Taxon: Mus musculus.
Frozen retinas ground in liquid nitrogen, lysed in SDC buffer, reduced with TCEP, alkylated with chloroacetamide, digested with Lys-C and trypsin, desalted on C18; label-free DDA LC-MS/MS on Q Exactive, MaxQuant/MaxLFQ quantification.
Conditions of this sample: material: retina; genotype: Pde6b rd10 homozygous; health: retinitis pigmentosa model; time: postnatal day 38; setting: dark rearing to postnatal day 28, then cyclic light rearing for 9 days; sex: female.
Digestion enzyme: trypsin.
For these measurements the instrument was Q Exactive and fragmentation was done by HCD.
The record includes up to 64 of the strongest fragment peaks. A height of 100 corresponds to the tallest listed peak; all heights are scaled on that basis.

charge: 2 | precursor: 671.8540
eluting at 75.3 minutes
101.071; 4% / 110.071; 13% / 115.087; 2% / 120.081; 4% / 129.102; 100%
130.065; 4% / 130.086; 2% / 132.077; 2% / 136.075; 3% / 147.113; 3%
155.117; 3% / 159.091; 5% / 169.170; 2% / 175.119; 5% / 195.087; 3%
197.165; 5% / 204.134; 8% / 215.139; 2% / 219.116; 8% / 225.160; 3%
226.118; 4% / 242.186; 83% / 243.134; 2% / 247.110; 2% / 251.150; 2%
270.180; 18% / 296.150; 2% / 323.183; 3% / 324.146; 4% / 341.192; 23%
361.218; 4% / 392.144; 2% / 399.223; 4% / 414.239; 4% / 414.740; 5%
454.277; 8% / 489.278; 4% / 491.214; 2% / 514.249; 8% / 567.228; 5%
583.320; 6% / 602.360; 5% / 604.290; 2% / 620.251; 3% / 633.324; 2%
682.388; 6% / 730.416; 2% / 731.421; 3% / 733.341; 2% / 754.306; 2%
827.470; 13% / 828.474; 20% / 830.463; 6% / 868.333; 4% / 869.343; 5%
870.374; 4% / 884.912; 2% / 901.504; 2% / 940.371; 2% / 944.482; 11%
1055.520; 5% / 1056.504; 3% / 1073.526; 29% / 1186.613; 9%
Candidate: [Carbamidomethyl]-VLEDFVEIHGK
Confidence: 0.80
Fragment assignments: immonium H = 110.071 | immonium F = 120.081 | a(1) = 129.102 | y(1)-NH3 = 130.086 | y(1) = 147.113 | int. HG = 195.087 | y(2) = 204.134 | int. LE-CO = 215.139 | a(2) = 242.186 | int. LE = 243.134 | int. IH = 251.150 | b(2) = 270.180 | y(3)-H2O = 323.183 | y(3) = 341.192 | int. EDF = 392.144 | b(3) = 399.223 | y(4) = 454.277 | int. EDFV = 491.214 | b(4) = 514.249 | y(5) = 583.320 | y(6) = 682.388 | y(8) = 944.482 | y(9)-H2O = 1055.520 | y(9)-NH3 = 1056.504 | y(9) = 1073.526 | y(10) = 1186.613